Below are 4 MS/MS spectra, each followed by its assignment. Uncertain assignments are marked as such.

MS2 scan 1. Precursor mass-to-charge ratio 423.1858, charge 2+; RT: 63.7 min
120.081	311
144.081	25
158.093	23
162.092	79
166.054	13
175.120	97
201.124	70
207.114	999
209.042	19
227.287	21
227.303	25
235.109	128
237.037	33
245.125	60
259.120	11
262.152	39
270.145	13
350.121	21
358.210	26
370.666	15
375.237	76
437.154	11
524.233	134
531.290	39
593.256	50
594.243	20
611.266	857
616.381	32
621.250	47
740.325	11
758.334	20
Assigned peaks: y1 175.120 | y2 262.152 | y3 375.237 | y4 524.233 | y5 611.266 | y6 758.334 | b2 235.109 | y1-NH3 158.093 | y2-NH3 245.125 | y3-NH3 358.210 | y5-H2O 593.256 | y5-NH3 594.243 | y6-H2O 740.325 | y6-H2O++ 370.666 | a2 207.114 | int. LS 201.124 | int. SC(mmts)-CO 209.042 | int. SC(mmts) 237.037 | int. SC(mmts)L 350.121 | int. SC(mmts)LS 437.154 | immonium F 120.081
Proposed peptides: {"SFSC(mmts)LSR": "99%"}
Explained intensity: 91% | Taxon: Homo sapiens | Observed mass: 844.357 Da | Stretches of unproven order: none

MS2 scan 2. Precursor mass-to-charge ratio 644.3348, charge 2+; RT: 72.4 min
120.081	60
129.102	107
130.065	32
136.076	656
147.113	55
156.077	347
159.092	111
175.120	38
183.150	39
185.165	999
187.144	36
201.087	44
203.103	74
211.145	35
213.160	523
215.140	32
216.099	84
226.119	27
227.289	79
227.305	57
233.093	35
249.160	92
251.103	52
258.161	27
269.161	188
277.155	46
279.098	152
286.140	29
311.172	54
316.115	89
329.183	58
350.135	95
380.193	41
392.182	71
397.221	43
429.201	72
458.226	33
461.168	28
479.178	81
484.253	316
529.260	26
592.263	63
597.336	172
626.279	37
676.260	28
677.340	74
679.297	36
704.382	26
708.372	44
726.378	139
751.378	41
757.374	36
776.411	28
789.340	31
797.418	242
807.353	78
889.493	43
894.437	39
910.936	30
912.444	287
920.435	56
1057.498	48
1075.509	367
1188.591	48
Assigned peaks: y1 156.077 | y2 269.161 | y3 397.221 | y4 484.253 | y5 597.336 | y6 726.378 | y7 797.418 | y8 912.444 | y9 1075.509 | y10 1188.591 | b2 213.160 | y3-NH3 380.193 | y6-H2O 708.372 | y8-H2O 894.437 | y9-H2O 1057.498 | a2 185.165 | int. AE 201.087 | int. SQ 216.099 | int. LY-CO 249.160 | int. YD-CO 251.103 | int. LY 277.155 | int. YD 279.098 | int. ISQ-H2O 311.172 | int. DAE 316.115 | int. ISQ 329.183 | int. YDA 350.135 | int. LYD 392.182 | int. DAEI 429.201 | int. EISQ 458.226 | int. YDAE 479.178 | immonium Y 136.076
Proposed peptides: {"VLYDAEISQIH": "99%"}
Explained intensity: 78% | Taxon: Homo sapiens | Observed mass: 1286.655 Da | Stretches of unproven order: none

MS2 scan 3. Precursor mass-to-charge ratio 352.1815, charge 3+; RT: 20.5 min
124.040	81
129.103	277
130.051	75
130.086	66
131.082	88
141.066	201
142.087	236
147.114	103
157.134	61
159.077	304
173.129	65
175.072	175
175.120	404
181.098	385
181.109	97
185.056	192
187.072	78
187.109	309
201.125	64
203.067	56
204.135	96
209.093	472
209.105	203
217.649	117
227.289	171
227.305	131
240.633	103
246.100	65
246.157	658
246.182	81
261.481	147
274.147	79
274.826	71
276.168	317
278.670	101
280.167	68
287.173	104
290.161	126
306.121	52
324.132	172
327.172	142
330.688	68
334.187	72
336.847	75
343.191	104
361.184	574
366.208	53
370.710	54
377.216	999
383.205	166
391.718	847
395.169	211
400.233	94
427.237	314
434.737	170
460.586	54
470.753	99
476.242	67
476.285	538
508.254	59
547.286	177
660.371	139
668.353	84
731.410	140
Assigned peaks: y1 175.120 | y2 246.157 | y3 361.184 | y3++ 181.098 | y4 547.286 | y4++ 274.147 | y5 660.371 | y5++ 330.688 | y6 731.410 | y6++ 366.208 | y7++ 434.737 | y7+++ 290.161 | b2 187.072 | b3 324.132 | b4 395.169 | b5 508.254 | b3-H2O 306.121 | a2 159.077
Proposed peptides: {"GEHALK(cm)DAR": "75%"}
Observed mass: 1053.523 Da

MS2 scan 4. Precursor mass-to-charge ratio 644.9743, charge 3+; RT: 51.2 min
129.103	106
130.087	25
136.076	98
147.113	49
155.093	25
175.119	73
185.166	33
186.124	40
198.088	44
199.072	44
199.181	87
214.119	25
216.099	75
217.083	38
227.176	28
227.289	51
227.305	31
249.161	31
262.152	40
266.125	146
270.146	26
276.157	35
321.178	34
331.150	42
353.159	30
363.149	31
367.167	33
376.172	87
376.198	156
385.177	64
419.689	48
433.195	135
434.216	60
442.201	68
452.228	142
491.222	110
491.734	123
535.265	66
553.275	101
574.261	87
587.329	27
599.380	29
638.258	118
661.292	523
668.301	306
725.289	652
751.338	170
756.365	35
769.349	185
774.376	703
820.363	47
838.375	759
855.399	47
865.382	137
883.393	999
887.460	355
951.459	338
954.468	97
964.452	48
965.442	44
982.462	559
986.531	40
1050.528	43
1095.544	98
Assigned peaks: y1 175.119 | y2 262.152 | y3 376.198 | y4 491.222 | y5 638.258 | y6 725.289 | y6++ 363.149 | y7 838.375 | y7++ 419.689 | y8 951.459 | y9 1050.528 | b2 266.125 | b3 353.159 | b4 452.228 | b5 553.275 | b6 668.301 | b7 769.349 | b7++ 385.177 | b8 883.393 | b8++ 442.201 | b9 982.462 | b9++ 491.734 | b10 1095.544 | y5-CH4SO 574.261 | y6-CH4SO 661.292 | y6-CH4SO++ 331.150 | y7-CH4SO 774.376 | y7-H2O 820.363 | y8-CH4SO 887.460 | y9-CH4SO 986.531 | b4-H2O 434.216 | b5-H2O 535.265 | b7-H2O 751.338 | b7-H2O++ 376.172 | b8-H2O 865.382 | b8-H2O++ 433.195 | b9-H2O 964.452 | b9-NH3 965.442 | a8 855.399 | a9 954.468 | int. NV-CO 186.124 | int. QS-H2O 198.088 | int. TD-H2O 199.072 | int. IL-CO 199.181 | int. NV 214.119 | int. QS 216.099 | int. TD 217.083 | int. IL 227.176
Proposed peptides: {"HQSVTDTNVILSM(ox)DNSR": "99%"}
Explained intensity: 93% | Taxon: Homo sapiens | Observed mass: 1931.901 Da | Stretches of unproven order: H1-Q2

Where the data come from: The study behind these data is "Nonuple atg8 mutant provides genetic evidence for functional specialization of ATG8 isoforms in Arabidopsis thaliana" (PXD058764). Species of origin: Arabidopsis thaliana. Conditions of this sample: strain: Col-0; material: seedlings, 7-day-old; extract: streptavidin pull-down of biotinylated proteins, on-bead trypsin digest. The proteins were cleaved with trypsin. Acquisition details: instrument Orbitrap Exploris 480, fragmentation HCD.